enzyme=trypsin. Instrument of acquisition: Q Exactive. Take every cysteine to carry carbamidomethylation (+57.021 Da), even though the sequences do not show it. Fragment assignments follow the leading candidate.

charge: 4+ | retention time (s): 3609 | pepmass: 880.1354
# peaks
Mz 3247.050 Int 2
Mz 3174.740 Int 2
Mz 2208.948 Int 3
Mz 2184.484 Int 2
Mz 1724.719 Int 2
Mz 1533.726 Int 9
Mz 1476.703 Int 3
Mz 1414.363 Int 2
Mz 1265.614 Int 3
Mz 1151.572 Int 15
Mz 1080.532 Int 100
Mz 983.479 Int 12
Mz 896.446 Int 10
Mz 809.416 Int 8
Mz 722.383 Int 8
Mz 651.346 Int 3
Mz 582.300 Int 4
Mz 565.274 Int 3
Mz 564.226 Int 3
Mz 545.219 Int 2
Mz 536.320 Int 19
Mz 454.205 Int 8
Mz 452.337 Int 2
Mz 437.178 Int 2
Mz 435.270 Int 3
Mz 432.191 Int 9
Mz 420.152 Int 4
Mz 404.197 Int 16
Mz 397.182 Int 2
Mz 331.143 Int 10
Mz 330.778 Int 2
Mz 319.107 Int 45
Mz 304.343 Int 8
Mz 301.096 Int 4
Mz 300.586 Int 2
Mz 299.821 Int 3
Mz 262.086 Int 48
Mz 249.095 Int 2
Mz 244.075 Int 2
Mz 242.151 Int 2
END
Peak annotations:
m/z 435.270: y3 +FLR
m/z 536.320: y4 +T
m/z 651.346: y5 +D
m/z 722.383: y6 +A
m/z 809.416: y7 +S
m/z 896.446: y8 +S
m/z 983.479: y9 +S
m/z 1080.532: y10 +P
m/z 1151.572: y11 +A
m/z 1265.614: y12 +N
m/z 1476.703: y14 +PN
m/z 1533.726: y15 +G
m/z 262.086: b2 +TC
m/z 319.107: b3 +G
m/z 432.191: b4 +L
m/z 244.075: b2-H2O
m/z 301.096: b3-H2O
m/z 404.197: a4
m/z 331.143: internal CGL
m/z 397.182: internal PNNA
m/z 545.219: internal PSSSAD
Peptide: TCGLCGTYNHNSNDDFKGPNNAPSSSADTFLR (90%)
Modified residues: only the fixed ones
Formula: C145H217N45O54S2
Mass error: +1.9 ppm
Bond coverage: 15 of 31
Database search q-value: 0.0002
Residues the ladder does not order: T1-C2, C5-K17, P19-N20, F30-R32